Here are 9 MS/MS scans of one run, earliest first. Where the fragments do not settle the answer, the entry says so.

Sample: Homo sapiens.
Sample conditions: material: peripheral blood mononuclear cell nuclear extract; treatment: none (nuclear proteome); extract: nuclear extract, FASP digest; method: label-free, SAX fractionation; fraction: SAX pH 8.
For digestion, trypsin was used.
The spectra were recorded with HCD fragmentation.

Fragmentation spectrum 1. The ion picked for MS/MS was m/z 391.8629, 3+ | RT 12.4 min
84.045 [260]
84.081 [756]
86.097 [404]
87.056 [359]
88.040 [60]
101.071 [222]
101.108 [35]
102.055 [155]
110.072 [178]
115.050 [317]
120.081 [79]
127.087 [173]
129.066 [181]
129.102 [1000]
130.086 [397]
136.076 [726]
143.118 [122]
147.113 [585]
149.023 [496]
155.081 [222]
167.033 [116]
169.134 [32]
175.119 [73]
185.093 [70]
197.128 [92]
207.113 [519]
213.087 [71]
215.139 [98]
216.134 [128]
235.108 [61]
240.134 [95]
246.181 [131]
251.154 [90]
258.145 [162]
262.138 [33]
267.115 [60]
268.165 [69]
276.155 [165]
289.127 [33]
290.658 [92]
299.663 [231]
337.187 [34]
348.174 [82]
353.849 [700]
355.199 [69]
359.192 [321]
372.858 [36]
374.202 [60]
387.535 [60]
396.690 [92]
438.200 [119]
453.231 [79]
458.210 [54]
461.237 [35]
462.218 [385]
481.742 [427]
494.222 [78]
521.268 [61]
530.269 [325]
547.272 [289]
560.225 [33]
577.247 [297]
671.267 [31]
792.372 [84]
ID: GGPGLSKN[Deamidated]GEEK
ID confidence: very high, 99%
Source protein: FYN-binding protein 1 (FYB1, O15117)
Precursor neutral mass: 1172.567 Da
Peaks accounted for: y1-H2O (129.10), immonium K-NH3 (84.08), y10+++ (353.85), y1 (147.11), y9++ (481.74), immonium L/I (86.10), y1-NH3 (130.09), y4 (462.22), a2 (87.06), y10++ (530.27), b2 (115.05), y5 (577.25), immonium E-H2O (84.05), y2 (276.16), y2-H2O (258.15), immonium E (102.06), y7++ (396.69), b7-NH3++ (290.66), y7 (792.37), b8-NH3++ (348.17), y8++ (453.23), internal PGL (268.17), internal PGLS (355.20), y10-H2O++ (521.27), y11+++ (372.86), immonium K (101.11), y5-NH3 (560.23), y5++ (289.13)

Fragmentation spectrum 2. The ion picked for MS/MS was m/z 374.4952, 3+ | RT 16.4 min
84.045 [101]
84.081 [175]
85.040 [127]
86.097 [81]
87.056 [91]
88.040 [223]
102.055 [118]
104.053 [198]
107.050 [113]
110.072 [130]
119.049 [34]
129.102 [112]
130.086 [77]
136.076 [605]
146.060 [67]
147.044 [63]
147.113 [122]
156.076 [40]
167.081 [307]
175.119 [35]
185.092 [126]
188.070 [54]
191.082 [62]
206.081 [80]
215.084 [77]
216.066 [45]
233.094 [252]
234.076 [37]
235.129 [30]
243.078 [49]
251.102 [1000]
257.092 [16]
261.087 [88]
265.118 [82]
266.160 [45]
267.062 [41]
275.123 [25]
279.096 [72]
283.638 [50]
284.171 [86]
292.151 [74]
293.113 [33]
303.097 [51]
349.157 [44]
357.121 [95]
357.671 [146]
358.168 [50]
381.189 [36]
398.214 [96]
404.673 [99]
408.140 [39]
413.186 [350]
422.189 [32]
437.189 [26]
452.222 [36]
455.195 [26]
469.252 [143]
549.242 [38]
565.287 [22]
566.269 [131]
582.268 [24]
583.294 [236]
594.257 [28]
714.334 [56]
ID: DYEMNANHK
ID confidence: very high, 99%
Source protein: SAFB-like transcription modulator (SLTM, Q9NWH9)
Precursor neutral mass: 1120.464 Da
Peaks accounted for: a2 (251.10), immonium Y (136.08), y7-H2O++ (413.19), y5 (583.29), a1 (88.04), immonium M (104.05), immonium K-NH3 (84.08), y6++ (357.67), y4 (469.25), y5-NH3 (566.27), immonium H (110.07), y1 (147.11), immonium E (102.06), y1-H2O (129.10), immonium E-H2O (84.05), y3 (398.21), immonium N (87.06), b2-H2O (261.09), y2 (284.17), internal YE-CO (265.12), y1-NH3 (130.09), y5++ (292.15), b2 (279.10), y6 (714.33), y5-NH3++ (283.64), y2-H2O (266.16), y6-NH3++ (349.16), b3 (408.14), y3-NH3 (381.19), y4-NH3 (452.22), internal YE (293.11), y7++ (422.19), y4++ (235.13), internal NANH (437.19)

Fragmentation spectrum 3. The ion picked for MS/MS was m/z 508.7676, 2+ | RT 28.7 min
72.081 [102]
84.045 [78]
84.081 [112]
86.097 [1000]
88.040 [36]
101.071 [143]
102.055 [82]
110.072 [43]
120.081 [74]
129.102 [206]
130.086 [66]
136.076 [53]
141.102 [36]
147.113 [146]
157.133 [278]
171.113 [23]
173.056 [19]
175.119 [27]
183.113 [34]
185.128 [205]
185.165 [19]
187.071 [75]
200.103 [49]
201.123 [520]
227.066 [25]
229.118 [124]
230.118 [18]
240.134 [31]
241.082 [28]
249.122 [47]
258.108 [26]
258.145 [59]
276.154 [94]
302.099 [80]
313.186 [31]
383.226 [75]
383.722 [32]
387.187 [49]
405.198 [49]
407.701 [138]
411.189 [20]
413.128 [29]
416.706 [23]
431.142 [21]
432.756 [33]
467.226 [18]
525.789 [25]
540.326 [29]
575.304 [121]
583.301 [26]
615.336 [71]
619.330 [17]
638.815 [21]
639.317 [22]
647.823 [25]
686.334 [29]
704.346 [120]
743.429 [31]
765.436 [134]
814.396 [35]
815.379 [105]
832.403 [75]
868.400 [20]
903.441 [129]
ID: IAQEGLEEK
ID confidence: very high, 99%
Source protein: Nesprin-1 (SYNE1, Q8NF91)
Precursor neutral mass: 1015.521 Da
Peaks accounted for: immonium L/I (86.10), a2 (157.13), y1-H2O (129.10), b2 (185.13), y1 (147.11), immonium Q (101.07), y7-H2O++ (407.70), y8 (903.44), y5 (575.30), y6 (704.35), immonium K-NH3 (84.08), y7-NH3 (815.38), y2 (276.15), immonium E (102.06), immonium E-H2O (84.05), internal EG (187.07), y7 (832.40), y1-NH3 (130.09), y2-H2O (258.15), y3 (405.20), internal AQ (200.10), y3-H2O (387.19), y7-H2O (814.40), b3 (313.19), y6-H2O (686.33), internal QE (258.11), internal GL (171.11), y7++ (416.71)

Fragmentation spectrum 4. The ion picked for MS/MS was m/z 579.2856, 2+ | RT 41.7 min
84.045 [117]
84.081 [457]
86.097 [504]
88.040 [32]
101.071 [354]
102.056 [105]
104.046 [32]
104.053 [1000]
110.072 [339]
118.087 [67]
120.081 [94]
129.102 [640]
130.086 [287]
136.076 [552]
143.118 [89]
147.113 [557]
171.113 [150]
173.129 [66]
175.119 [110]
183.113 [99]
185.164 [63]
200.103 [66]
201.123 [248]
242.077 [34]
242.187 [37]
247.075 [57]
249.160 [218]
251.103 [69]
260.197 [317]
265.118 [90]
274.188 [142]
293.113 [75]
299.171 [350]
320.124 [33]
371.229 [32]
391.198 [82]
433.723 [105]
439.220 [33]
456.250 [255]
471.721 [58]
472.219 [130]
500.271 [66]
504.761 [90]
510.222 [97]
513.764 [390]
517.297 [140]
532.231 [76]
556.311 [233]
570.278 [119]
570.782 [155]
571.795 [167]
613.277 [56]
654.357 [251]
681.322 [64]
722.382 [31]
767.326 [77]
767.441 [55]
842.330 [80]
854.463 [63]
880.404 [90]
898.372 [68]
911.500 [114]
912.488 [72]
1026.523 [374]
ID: MN[Deamidated]GSLHQELK
ID confidence: very high, 99%
Source protein: DENN domain-containing protein 3 (DENND3, A2RUS2)
Precursor neutral mass: 1156.557 Da
Peaks accounted for: immonium M (104.05), y1-H2O (129.10), y1 (147.11), immonium L/I (86.10), immonium K-NH3 (84.08), y9++ (513.76), y9 (1026.52), immonium Q (101.07), immonium H (110.07), y2 (260.20), y1-NH3 (130.09), y8++ (456.25), y5 (654.36), internal SL (201.12), p-H2O++ isotope (570.78), y4 (517.30), p-H2O++ (570.28), immonium E-H2O (84.05), y8 (911.50), immonium E (102.06), internal SL-H2O (183.11), y9-H2O++ (504.76), b8 (898.37), internal SL-CO (173.13), y4-NH3 (500.27), b2 (247.08), y6 (767.44), y2-H2O (242.19), y3-H2O (371.23)

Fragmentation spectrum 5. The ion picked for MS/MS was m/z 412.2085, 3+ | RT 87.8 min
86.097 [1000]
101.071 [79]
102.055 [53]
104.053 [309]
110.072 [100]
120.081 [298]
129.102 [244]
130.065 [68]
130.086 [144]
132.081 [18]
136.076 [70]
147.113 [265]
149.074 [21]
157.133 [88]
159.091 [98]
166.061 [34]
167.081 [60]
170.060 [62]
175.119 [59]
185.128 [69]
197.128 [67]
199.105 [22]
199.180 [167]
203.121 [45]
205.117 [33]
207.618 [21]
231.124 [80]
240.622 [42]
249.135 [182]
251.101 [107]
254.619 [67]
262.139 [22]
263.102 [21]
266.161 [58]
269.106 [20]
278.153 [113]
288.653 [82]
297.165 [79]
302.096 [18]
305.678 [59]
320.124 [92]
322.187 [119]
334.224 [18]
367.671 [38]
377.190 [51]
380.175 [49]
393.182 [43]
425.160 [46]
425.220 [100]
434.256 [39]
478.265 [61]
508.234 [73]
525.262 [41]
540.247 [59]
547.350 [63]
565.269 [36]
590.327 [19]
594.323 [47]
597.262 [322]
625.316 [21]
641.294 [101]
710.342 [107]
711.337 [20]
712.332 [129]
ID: KHMQLGDFMK
ID confidence: very high, 99%
Source protein: DENN domain-containing protein 3 (DENND3, A2RUS2)
Precursor neutral mass: 1233.604 Da
Peaks accounted for: immonium L/I (86.10), y5 (597.26), immonium M (104.05), immonium F (120.08), y1 (147.11), y1-H2O (129.10), b2-NH3 (249.14), y1-NH3 (130.09), y2 (278.15), immonium H (110.07), y3 (425.22), internal GDF (320.12), immonium Q (101.07), b4-NH3 (508.23), b4-NH3++ (254.62), y4 (540.25), b2 (266.16), b3-NH3 (380.18), b4 (525.26), b3++ (199.11), internal DF (263.10), internal HM (269.11)

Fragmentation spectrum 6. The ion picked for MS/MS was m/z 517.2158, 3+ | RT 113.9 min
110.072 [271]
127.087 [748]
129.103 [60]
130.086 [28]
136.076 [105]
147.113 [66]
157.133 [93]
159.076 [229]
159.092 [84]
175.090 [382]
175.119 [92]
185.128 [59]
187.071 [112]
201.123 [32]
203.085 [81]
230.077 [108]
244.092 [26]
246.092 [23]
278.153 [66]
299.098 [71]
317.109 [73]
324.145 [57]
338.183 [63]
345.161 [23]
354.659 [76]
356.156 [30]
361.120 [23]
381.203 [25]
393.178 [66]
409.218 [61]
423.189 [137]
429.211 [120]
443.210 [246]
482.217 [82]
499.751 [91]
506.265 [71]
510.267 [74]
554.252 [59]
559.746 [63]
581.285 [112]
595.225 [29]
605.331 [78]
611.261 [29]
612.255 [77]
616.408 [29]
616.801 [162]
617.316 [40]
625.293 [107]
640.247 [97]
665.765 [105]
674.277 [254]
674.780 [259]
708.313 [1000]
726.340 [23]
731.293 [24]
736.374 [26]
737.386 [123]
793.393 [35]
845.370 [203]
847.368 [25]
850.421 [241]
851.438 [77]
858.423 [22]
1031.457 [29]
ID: AMNN[Deamidated]SWHPEC[Carbamidomethyl]FR
ID confidence: low, 50%
Other candidates: AMN[Deamidated]NSWHPEC[Carbamidomethyl]FR (low, 50%)
Source protein: LIM and senescent cell antigen-like-containing domain protein 1 (LIMS1, P48059)
Precursor neutral mass: 1548.626 Da
Peaks accounted for, taking the likeliest candidate: y5 (708.31), a2 (175.09), immonium H (110.07), y10++ isotope (674.78), y10++ (674.28), y6 (845.37), y6++ (423.19), y10-NH3++ (665.77), y1 (175.12), immonium W (159.09), y3 (482.22), b2 (203.09), y5++ (354.66), internal NN[Deamidated]S (317.11), internal NN[Deamidated]S-H2O (299.10), y8++ (559.75), y4 (611.26), y7 (1031.46), y11-NH3++ (731.29), internal MNN[Deamidated] (361.12)

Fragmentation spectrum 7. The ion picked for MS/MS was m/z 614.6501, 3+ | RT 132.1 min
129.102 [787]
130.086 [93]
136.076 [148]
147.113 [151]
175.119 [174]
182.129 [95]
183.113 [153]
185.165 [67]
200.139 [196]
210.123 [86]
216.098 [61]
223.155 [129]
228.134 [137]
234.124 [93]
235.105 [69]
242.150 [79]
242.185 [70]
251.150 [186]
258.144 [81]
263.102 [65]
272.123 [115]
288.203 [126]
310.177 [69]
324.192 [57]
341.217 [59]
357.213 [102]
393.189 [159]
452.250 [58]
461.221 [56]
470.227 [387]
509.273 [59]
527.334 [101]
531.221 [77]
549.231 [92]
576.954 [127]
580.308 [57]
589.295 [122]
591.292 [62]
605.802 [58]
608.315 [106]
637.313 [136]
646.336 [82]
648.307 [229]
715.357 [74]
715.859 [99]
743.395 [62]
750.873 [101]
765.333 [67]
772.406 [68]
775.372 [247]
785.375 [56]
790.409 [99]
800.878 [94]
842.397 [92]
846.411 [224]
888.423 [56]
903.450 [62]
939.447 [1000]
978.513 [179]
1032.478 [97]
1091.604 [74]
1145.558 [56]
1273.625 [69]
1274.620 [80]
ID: QVIAGVGALEQEHAQYK selected as M+1
ID confidence: high, 85%
Source protein: Ras GTPase-activating protein 3 (RASA3, Q14644)
Precursor neutral mass: 1840.928 Da (M+1 peak)
Peaks accounted for: y1-H2O (129.10), y6 (775.37), a2 (200.14), y1 (147.11), immonium Y (136.08), b2 (228.13), y11++ (637.31), p-H2O+++ (608.32), y14++ (750.87), y13++ isotope (715.86), y8 (1032.48), y1-NH3 (130.09), b2-H2O (210.12), y5 (646.34), y11 isotope (1274.62), internal IAG (242.15), y13++ (715.36), y2 (310.18), y11 (1273.63), y4 (509.27), b3 (341.22), b5-NH3 (452.25), b3-NH3 (324.19), y9 (1145.56)

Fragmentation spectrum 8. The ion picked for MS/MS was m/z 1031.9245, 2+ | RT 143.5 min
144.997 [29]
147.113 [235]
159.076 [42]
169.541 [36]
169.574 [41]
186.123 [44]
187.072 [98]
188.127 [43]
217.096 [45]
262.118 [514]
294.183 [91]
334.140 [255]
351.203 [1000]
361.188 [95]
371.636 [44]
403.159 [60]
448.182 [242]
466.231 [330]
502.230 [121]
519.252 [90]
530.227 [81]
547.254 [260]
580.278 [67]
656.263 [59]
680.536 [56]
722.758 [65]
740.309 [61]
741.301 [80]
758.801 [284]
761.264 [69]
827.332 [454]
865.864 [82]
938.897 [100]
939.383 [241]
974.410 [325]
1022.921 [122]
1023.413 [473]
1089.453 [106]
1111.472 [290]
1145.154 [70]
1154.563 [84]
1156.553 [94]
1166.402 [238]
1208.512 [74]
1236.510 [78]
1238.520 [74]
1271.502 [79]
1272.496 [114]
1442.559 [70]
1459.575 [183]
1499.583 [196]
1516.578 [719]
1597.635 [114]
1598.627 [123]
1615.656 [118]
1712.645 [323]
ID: GEFNVGSTC[Carbamidomethyl]HFSC[Carbamidomethyl]DNGFK
ID confidence: very high, 99%
Source protein: P-selectin (SELP, P16109)
Precursor neutral mass: 2061.834 Da
Peaks accounted for: y3 (351.20), y13 (1516.58), internal FN (262.12), p-NH3++ (1023.41), y7 (827.33), y8 (974.41), b15 (1712.65), y9 (1111.47), y13++ (758.80), b5 (547.25), b3 (334.14), b4 (448.18), y1 (147.11), y13-NH3 (1499.58), y12 (1459.58), b14 (1598.63), p-H2O++ (1022.92), y14 (1615.66), y10 isotope (1272.50), y14-H2O (1597.64), b10 (1089.45), y16++ (938.90), b2 (187.07), internal FNV (361.19), y2 (294.18), b5-NH3 (530.23), y10 (1271.50), b11 (1236.51), a11 (1208.51), y12-NH3 (1442.56), y5 (580.28), y6 (740.31), a2 (159.08)

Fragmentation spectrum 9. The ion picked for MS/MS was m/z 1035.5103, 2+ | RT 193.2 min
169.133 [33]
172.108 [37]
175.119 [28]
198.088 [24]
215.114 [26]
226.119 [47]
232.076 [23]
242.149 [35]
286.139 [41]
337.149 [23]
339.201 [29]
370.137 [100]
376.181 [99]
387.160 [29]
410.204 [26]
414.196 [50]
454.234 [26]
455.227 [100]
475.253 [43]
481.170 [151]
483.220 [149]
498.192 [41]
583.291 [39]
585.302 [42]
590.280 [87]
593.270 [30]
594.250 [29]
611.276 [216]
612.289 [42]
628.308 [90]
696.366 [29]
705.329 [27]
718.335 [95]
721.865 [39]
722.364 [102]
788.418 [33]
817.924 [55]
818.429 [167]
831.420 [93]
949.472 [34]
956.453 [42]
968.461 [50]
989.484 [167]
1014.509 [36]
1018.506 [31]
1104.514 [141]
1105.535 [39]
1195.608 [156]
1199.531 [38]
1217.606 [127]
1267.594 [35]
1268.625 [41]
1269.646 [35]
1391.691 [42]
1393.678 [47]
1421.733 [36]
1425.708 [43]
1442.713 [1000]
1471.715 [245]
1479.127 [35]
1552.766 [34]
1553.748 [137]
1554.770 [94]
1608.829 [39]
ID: GR[Deamidated]GDIQPQLDSALQDVNDK
ID confidence: very high, 99%
Source protein: Protein MTSS 1 (MTSS1, O43312)
Precursor neutral mass: 2069.006 Da
Peaks accounted for: y13 (1442.71), b6-NH3 (611.28), y9 (989.48), b5-NH3 (483.22), y10 (1104.51), y14-NH3 (1553.75), y11 (1217.61), b4-NH3 (370.14), y3 (376.18), y6 (718.34), y7 (831.42), b6 (628.31), y5 (590.28), internal GDIQ (414.20), internal QP (226.12), y13-NH3 (1425.71), y4 (475.25), internal GDI (286.14), y13++ (721.87), internal IQ (242.15), y14-H2O (1552.77), b9-NH3 (949.47), b4 (387.16), internal IQP (339.20), b2 (215.11), b2-NH3 (198.09)